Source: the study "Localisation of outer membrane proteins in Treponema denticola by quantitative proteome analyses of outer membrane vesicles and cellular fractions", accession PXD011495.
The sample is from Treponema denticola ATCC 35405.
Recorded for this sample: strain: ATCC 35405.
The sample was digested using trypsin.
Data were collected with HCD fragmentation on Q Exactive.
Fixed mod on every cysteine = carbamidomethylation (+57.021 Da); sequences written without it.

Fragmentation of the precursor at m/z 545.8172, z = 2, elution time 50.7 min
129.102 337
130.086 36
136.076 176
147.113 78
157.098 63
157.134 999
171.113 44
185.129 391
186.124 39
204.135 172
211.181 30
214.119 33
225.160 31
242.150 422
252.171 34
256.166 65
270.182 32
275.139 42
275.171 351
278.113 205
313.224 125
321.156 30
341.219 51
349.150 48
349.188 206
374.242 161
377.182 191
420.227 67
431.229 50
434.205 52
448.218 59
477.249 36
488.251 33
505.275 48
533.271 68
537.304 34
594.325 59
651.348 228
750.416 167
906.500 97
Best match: AIGVVGGYVAGK
ID confidence: firm, 99%
Theoretical neutral mass: 1089.6182 Da
Intensity explained: 85%
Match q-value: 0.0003
Protein match: 8-amino-7-oxononanoate synthase (TDE_2194, Q73KM3)
Residues: 244-255
Organism: Treponema denticola
Measured neutral mass: 1089.620 Da
Residues the ladder does not order: A1-I2
Peak labels: y1 (147.113), y2 (204.135), y3 (275.171), y4 (374.242), y5 (537.304), y6 (594.325), y7 (651.348), y8 (750.416), y10 (906.500), b2 (185.129), b3 (242.150), b4 (341.219), y1-H2O (129.102), y1-NH3 (130.086), y2-H2O (186.124), a2 (157.134), a4 (313.224), int. GV (157.098), int. IG (171.113), int. VGG (214.119), int. GVV (256.166), int. IGV (270.182), int. GGY (278.113), int. VGGY (377.182), Imm-Y (136.076)